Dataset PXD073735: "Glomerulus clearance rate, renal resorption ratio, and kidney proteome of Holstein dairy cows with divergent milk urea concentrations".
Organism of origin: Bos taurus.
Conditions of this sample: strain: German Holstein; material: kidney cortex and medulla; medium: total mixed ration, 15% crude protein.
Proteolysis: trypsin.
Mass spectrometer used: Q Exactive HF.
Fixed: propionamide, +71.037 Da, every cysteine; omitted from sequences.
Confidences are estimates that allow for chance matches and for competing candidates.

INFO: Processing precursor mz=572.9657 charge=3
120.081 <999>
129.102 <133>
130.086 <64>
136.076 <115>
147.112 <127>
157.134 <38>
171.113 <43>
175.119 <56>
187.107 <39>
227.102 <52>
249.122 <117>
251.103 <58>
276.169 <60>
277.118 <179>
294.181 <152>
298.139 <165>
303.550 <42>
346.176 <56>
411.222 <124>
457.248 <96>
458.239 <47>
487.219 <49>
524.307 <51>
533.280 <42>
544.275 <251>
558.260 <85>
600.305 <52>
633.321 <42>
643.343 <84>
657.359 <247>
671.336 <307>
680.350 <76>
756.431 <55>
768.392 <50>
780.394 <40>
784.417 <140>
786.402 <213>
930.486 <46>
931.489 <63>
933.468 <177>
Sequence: LPYPEAIFEISYFK (confident, 99%)
Modified residues: none; Monoisotopic mass: 1715.8811 Da; Precursor error: -3.4 ppm; Backbone bonds with an ion: 9 of 13; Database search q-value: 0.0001; Source protein: NAD-dependent protein deacetylase sirtuin-2 (SIRT2, F6QK60); Precursor neutral mass: 1715.875 Da
Peak labels: immonium F = 120.081, b6 = 671.336, y4 = 544.275, y5 = 657.359, y6 = 786.402, FE internal = 277.118, y7 = 933.468, PEA internal = 298.139, y2 = 294.181, b7 = 784.417, y1-H2O = 129.102, y1 = 147.112, PEAI internal = 411.222, FE-CO internal = 249.122, immonium Y = 136.076, y3 = 457.248, a6 = 643.343, y1-NH3 = 130.086, b8 = 931.489, y2-H2O = 276.169, SY internal = 251.103, a7 = 756.431, b5 = 600.305, PE internal = 227.102, y6-H2O = 768.392, PYPE internal = 487.219